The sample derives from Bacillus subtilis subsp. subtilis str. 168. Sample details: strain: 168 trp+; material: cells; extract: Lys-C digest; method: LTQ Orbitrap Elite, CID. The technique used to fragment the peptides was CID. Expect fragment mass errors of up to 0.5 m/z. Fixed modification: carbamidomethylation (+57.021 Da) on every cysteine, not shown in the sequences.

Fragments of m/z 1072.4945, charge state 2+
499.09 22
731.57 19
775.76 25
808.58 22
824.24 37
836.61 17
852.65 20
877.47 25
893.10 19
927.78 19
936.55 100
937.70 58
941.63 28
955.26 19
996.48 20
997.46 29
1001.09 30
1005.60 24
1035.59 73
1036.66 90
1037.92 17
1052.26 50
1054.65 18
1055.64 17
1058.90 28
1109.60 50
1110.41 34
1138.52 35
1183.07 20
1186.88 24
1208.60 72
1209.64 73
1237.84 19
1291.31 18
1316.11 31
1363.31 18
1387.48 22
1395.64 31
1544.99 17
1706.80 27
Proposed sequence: no confident match
Measured neutral mass: 2142.974 Da